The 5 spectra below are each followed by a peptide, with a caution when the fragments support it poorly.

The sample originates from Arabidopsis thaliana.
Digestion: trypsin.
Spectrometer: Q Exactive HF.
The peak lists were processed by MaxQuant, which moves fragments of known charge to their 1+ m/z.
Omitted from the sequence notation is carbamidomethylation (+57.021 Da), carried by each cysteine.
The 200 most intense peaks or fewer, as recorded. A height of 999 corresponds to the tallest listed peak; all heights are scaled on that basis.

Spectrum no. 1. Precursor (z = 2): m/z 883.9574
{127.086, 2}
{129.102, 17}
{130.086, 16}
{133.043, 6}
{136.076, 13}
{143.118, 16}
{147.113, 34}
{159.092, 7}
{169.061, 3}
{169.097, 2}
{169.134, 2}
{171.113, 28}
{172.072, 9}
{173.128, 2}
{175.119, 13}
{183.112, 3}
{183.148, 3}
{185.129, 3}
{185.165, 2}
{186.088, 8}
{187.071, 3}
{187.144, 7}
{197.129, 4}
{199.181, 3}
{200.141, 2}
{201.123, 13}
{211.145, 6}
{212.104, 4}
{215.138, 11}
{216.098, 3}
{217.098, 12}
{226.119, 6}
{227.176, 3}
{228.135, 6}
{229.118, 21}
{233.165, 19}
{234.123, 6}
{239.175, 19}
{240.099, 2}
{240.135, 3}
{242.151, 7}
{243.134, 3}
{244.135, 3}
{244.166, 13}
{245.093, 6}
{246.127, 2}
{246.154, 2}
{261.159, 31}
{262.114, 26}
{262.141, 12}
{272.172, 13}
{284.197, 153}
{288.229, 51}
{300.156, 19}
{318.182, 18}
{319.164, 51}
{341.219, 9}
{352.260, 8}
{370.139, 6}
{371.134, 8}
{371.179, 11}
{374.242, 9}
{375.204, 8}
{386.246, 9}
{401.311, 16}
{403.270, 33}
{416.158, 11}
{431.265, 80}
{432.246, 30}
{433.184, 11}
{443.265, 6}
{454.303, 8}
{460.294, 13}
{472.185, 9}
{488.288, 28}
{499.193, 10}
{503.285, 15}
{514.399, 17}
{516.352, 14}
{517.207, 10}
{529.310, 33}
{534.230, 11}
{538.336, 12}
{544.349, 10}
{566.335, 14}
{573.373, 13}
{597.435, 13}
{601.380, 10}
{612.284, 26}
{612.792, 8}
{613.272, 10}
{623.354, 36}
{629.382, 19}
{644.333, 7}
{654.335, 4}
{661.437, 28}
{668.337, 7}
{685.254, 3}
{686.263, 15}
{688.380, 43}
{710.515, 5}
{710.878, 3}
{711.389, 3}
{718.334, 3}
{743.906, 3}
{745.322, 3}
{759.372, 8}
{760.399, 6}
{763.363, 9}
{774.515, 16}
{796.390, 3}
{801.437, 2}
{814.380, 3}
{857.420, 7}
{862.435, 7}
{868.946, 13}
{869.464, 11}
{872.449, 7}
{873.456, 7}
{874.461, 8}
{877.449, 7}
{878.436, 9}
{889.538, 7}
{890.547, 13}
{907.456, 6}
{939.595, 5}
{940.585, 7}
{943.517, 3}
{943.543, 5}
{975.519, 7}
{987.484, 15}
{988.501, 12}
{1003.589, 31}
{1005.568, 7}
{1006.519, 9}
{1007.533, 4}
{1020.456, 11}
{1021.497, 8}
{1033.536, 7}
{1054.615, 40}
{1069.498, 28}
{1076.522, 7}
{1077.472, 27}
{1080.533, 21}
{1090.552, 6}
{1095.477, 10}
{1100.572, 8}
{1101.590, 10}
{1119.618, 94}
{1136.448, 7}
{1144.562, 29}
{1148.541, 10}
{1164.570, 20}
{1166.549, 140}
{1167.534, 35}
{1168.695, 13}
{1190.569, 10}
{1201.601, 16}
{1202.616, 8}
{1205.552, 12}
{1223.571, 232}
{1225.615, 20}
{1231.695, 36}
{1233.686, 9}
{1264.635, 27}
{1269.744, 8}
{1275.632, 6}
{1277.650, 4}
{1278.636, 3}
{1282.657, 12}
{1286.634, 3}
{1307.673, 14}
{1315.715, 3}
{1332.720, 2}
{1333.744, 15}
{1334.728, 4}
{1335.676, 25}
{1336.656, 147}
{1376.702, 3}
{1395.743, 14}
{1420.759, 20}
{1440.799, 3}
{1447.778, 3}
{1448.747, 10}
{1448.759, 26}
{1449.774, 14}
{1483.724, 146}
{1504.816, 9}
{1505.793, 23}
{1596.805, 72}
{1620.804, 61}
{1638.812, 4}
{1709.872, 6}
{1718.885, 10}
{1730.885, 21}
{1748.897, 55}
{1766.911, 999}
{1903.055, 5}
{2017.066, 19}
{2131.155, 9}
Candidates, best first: none found

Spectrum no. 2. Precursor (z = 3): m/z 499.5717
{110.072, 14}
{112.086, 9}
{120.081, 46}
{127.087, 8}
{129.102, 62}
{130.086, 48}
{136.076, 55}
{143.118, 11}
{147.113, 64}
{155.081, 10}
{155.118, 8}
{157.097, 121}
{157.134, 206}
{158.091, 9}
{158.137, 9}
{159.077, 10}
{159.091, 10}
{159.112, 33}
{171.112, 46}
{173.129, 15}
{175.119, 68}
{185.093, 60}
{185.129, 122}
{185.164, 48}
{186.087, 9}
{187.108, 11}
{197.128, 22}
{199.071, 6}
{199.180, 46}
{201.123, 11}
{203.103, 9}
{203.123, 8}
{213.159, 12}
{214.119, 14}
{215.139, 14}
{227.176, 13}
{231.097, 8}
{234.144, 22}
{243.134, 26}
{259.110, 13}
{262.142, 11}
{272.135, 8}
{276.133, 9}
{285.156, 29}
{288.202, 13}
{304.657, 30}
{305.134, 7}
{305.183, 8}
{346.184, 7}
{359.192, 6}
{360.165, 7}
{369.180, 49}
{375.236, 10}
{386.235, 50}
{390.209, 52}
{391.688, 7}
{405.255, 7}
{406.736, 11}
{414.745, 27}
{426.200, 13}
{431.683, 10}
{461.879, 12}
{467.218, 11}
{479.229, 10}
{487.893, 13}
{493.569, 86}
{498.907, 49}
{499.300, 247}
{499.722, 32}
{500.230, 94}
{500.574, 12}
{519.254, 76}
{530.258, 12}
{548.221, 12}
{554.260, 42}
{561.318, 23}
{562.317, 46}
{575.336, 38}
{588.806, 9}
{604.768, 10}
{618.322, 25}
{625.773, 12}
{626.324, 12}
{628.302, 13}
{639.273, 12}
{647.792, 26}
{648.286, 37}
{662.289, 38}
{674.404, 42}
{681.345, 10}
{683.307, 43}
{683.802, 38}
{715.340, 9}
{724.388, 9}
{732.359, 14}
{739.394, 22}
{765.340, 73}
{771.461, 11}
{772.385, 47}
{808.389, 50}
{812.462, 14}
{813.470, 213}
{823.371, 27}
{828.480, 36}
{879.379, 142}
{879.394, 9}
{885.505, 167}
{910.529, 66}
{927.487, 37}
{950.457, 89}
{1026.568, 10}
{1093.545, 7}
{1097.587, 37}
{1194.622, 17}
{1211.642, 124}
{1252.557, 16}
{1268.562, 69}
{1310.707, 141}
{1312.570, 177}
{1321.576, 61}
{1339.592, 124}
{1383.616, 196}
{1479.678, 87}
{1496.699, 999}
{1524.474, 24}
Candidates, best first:
1) LASINVENVETNR + a calcium ion in place of two protons (+37.947 Da) (site open), probability 90%
Annotation:
| m/z | ion |
|---|---|
| 175.119 | y1 |
| 390.209 | y3 |
| 519.254 | y4 |
| 618.322 | y5 |
| 732.359 | y6 |
| 1312.570 | y11 |
| 1383.616 | y12 |
| 461.879 | y12+++ |
| 185.129 | b2 |
| 765.340 | b7 |
| 879.379 | b8 |
| 158.091 | y1-NH3 |
| 272.135 | y2-NH3 |
| 715.340 | y6-NH3 |
| 548.221 | y9-NH3++ |
| 604.768 | y10-NH3++ |
| 647.792 | y11-H2O++ |
| 648.286 | y11-NH3++ |
| 683.307 | y12-H2O++ |
| 157.134 | a2 |
| 493.569 | prec-H2O+++ |
| 1496.699 | prec |
| 112.086 | imm. R-NH3 |
| 158.137 | a2 isotope |

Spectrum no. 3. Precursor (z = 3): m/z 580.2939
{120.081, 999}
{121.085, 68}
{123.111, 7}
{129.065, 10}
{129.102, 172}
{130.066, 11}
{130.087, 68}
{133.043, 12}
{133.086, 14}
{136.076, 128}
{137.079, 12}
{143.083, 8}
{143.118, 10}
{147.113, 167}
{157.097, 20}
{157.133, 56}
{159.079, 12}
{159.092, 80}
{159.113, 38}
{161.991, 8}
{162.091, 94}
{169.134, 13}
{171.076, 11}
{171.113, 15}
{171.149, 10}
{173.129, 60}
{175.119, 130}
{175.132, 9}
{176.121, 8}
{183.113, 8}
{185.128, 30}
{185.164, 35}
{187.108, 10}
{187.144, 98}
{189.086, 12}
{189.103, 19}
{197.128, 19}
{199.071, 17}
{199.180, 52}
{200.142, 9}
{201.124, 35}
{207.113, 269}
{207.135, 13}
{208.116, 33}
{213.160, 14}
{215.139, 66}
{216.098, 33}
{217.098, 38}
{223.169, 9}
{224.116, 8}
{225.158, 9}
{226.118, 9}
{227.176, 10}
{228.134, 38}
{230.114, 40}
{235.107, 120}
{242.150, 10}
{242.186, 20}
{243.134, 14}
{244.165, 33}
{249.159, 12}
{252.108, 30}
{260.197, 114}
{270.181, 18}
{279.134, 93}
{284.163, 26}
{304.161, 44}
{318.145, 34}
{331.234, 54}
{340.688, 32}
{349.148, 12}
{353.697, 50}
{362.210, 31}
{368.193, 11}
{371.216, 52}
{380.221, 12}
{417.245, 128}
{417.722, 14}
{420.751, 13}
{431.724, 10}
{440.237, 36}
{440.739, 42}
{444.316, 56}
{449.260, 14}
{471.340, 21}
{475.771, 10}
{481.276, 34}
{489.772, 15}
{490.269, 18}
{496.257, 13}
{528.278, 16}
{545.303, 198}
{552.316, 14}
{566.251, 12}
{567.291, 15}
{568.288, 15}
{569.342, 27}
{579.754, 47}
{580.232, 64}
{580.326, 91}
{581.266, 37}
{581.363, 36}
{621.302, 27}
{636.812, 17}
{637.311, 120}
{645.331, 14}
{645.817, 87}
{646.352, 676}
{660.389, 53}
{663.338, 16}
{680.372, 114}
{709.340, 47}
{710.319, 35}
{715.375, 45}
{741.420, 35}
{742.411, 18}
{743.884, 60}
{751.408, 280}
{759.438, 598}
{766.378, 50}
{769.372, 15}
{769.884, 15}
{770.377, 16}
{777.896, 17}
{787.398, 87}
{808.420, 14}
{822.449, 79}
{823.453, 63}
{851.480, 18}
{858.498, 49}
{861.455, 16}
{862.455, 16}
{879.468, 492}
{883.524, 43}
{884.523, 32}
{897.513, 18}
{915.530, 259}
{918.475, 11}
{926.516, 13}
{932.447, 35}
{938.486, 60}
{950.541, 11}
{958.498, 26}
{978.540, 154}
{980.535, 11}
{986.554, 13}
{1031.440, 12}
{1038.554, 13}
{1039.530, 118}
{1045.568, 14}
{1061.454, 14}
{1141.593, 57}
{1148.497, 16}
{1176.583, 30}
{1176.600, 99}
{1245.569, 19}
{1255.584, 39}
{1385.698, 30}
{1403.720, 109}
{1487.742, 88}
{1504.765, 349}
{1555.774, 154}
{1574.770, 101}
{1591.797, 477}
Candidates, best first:
1) FSTLNHTN[Deamidated]YSELALK, probability 98%
Error: +1.4 ppm
Bond coverage: 12 of 14
Annotation:
| m/z | ion |
|---|---|
| 147.113 | y1 |
| 260.197 | y2 |
| 331.234 | y3 |
| 444.316 | y4 |
| 660.389 | y6 |
| 938.486 | y8 |
| 1039.530 | y9 |
| 1176.583 | y10 |
| 645.817 | y11++ |
| 1403.720 | y12 |
| 1504.765 | y13 |
| 1591.797 | y14 |
| 235.107 | b2 |
| 129.102 | y1-H2O |
| 130.087 | y1-NH3 |
| 242.186 | y2-H2O |
| 636.812 | y11-H2O++ |
| 637.311 | y11-NH3++ |
| 1385.698 | y12-H2O |
| 1487.742 | y13-NH3 |
| 743.884 | y13-H2O++ |
| 787.398 | y14-H2O++ |
| 217.098 | b2-H2O |
| 318.145 | b3-H2O |
| 1061.454 | b9-H2O |
| 1148.497 | b10-H2O |
| 207.113 | a2 |
| 157.133 | int(LA-CO) |
| 171.076 | int(ST-H2O) |
| 185.128 | int(LA) |
| 187.144 | int(TL-CO) |
| 189.086 | int(ST) |
| 197.128 | int(TL-H2O) |
| 215.139 | int(TL) |
| 224.116 | int(NH-CO) |
| 228.134 | int(LN) |
| 243.134 | int(EL) |
| 252.108 | int(NH) |
| 120.081 | imm. F |
| 136.076 | imm. Y |
| 121.085 | imm. F isotope |
| 137.079 | imm. Y isotope |
| 208.116 | a2 isotope |

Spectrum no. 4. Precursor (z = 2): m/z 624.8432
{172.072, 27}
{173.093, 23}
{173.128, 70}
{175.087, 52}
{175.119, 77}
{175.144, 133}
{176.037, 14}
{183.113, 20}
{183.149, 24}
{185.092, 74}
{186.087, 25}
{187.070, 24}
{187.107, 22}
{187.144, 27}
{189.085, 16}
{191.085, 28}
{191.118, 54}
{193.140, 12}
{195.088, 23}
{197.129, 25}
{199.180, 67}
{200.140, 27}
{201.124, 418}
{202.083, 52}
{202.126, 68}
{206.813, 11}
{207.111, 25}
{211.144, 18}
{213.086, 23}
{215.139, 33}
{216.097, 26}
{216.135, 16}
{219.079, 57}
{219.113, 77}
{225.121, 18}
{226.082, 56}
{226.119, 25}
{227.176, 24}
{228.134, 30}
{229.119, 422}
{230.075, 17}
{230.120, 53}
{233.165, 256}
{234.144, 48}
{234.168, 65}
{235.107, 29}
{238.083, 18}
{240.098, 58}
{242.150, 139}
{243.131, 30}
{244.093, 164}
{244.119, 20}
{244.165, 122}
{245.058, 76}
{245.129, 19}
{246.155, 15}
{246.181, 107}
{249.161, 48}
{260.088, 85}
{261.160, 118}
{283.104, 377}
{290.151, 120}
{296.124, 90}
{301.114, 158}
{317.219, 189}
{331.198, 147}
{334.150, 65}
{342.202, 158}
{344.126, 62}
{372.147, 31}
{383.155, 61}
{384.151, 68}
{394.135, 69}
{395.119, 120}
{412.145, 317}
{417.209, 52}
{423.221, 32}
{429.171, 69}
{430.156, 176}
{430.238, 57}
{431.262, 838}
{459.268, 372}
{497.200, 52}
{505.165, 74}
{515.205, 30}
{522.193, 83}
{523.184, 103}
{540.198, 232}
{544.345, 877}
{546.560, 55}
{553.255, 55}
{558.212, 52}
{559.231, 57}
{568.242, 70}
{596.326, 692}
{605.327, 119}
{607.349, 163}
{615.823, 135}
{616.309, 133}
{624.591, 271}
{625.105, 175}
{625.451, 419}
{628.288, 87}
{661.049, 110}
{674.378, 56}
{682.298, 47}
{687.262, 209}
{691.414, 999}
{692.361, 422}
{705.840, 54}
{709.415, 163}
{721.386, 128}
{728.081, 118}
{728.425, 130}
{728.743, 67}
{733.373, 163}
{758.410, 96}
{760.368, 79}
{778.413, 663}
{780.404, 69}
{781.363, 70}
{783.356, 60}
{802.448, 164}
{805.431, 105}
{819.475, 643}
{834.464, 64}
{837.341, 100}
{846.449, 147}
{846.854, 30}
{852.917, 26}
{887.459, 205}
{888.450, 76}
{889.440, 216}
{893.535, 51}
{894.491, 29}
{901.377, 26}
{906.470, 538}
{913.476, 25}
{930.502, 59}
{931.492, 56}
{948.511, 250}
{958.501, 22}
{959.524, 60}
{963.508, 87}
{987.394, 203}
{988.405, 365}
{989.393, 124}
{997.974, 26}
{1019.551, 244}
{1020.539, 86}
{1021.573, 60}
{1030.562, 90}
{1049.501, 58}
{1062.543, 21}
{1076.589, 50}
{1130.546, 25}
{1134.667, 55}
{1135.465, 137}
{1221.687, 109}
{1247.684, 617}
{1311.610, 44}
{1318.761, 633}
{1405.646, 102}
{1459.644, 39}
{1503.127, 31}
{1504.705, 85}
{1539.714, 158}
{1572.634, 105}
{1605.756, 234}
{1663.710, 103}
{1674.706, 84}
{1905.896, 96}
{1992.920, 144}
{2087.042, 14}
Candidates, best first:
1) DLLQGYNLSPK selected as M+1, probability 99%
Bond coverage: 6 of 10
Annotation:
| m/z | ion |
|---|---|
| 244.165 | y2 |
| 331.198 | y3 |
| 721.386 | y6 |
| 778.413 | y7 |
| 906.470 | y8 |
| 1019.551 | y9 |
| 229.119 | b2 |
| 342.202 | b3 |
| 888.450 | y8-H2O |
| 889.440 | y8-NH3 |
| 201.124 | a2 |
| 615.823 | prec-NH3++ |
| 202.126 | a2 isotope |
| 230.120 | b2 isotope |

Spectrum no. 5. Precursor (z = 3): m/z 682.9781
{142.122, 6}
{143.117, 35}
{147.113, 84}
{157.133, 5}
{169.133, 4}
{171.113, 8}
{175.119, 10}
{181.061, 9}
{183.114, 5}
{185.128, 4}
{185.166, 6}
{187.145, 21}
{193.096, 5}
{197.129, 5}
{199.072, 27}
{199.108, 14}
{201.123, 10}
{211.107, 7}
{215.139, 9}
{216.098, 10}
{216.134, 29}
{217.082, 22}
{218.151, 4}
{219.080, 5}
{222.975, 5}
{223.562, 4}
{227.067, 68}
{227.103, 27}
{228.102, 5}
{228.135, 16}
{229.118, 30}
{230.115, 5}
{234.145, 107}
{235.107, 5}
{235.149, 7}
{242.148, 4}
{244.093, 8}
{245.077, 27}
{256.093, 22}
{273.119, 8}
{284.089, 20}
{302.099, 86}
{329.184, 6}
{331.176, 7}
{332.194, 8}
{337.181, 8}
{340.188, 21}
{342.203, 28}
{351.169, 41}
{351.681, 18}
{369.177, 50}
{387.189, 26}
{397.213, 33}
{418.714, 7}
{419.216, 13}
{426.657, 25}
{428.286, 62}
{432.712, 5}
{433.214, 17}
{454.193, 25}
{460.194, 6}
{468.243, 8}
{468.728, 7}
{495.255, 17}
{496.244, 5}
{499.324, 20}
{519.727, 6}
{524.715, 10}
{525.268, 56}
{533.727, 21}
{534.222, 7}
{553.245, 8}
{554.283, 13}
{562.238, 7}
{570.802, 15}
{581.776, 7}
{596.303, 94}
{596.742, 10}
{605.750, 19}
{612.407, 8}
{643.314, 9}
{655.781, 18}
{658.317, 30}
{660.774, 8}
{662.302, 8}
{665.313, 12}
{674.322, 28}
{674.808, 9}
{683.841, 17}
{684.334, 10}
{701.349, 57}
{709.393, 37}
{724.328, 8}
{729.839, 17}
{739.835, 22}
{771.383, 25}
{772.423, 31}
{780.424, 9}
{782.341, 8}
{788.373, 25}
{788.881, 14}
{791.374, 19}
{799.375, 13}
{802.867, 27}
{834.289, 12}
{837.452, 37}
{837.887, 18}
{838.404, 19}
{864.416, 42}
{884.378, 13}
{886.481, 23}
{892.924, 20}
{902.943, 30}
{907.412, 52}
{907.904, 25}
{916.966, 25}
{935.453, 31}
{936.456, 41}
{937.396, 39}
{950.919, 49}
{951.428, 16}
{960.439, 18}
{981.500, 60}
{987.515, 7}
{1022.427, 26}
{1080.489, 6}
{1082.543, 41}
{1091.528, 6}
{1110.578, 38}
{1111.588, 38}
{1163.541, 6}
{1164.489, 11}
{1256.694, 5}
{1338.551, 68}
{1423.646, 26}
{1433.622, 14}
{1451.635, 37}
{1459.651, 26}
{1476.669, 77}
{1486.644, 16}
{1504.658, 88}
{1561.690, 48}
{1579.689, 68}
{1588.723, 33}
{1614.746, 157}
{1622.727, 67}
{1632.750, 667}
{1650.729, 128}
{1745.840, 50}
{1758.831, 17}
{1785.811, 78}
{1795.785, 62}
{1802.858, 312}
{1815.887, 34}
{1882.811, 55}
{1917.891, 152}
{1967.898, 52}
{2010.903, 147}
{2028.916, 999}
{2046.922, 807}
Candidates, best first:
1) EDGIGVENLTGSGAIAGAYSK with a calcium ion in place of two protons (+37.947 Da) (unlocalised), probability 90%
Annotation:
| m/z | ion |
|---|---|
| 147.113 | y1 |
| 234.145 | y2 |
| 397.213 | y3 |
| 199.108 | y3++ |
| 468.243 | y4 |
| 525.268 | y5 |
| 596.303 | y6 |
| 709.393 | y7 |
| 780.424 | y8 |
| 837.452 | y9 |
| 981.500 | y11 |
| 1082.543 | y12 |
| 1476.669 | y15 |
| 788.373 | y16++ |
| 1632.750 | y17 |
| 1745.840 | y18 |
| 1802.858 | y19 |
| 1917.891 | y20 |
| 245.077 | b2 |
| 302.099 | b3 |
| 1338.551 | b14 |
| 1451.635 | b15 |
| 1579.689 | b17 |
| 1650.729 | b18 |
| 216.134 | y2-H2O |
| 1459.651 | y15-NH3 |
| 729.839 | y15-H2O++ |
| 1614.746 | y17-H2O |
| 864.416 | y18-H2O++ |
| 892.924 | y19-H2O++ |
| 227.067 | b2-H2O |
| 284.089 | b3-H2O |
| 454.193 | b5-H2O |
| 834.289 | b8-H2O |
| 1433.622 | b15-H2O |
| 1504.658 | b16-H2O |
| 1561.690 | b17-H2O |
| 1795.785 | b19-H2O |
| 1882.811 | b20-H2O |
| 217.082 | a2 |
| 1423.646 | a15 |
| 1622.727 | a18 |
| 2046.922 | prec |
| 143.117 | int(GI-CO) |
| 157.133 | int(AI-CO) |
| 171.113 | int(GI) |
| 185.128 | int(AI) |
| 187.145 | int(LT-CO) |
| 197.129 | int(LT-H2O) |
| 215.139 | int(LT) |
| 216.098 | int(SGA) |
| 228.135 | int(NL) |
| 235.107 | int(AY) |
| 242.148 | int(GAI) |
| 273.119 | int(GSGA) |
| 329.184 | int(NLT) |
| 235.149 | y2 isotope |
| 788.881 | y16++ isotope |